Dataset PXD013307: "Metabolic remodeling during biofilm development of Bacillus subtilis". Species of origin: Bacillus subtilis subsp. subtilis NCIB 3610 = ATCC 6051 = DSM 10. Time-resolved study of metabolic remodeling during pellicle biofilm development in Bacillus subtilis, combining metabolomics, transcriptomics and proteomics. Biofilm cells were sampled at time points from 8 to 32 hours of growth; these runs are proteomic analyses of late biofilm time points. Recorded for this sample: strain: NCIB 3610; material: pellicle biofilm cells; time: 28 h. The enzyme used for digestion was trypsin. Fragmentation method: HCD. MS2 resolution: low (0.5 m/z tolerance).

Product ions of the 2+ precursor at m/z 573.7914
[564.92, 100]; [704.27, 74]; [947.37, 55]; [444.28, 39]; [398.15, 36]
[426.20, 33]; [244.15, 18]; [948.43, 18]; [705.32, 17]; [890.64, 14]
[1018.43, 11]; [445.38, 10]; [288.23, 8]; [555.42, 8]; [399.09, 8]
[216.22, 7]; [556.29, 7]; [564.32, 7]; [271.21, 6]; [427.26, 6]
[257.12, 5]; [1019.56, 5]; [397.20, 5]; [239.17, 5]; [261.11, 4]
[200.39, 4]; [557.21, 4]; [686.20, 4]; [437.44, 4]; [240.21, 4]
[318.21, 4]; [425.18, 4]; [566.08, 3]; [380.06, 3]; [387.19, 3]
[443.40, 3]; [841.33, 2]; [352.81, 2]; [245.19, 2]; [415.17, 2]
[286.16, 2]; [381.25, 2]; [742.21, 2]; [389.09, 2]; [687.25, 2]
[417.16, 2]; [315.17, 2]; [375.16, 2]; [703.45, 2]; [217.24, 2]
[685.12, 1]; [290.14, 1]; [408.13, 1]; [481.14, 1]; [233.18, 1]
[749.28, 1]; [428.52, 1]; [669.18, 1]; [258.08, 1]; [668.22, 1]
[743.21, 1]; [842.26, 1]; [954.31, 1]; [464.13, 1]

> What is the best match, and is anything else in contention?
QAGWMEGVIR
Match probability: 99%
Lower-ranked matches: none close

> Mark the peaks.
b3-H2O at 239.17; b3 at 257.12; y2-NH3 at 271.21; y2 at 288.23; y6²⁺ at 352.81; y3 at 387.19; a4 at 415.17; b4-H2O at 425.18; b4-NH3 or y4-H2O at 426.20; y4 at 444.28; y4 iso1 at 445.38; y5-H2O at 555.42; p-H2O²⁺ at 564.92; y6 at 704.27; y6 iso1 at 705.32; b8-H2O at 841.33; y7 at 890.64; y8 at 947.37; y8 iso1 at 948.43; y9 at 1018.43; y9 iso1 at 1019.56

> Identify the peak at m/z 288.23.
The peak at m/z 288.23 comes from y2, that is, the last 2 residues (IR), charge 1+.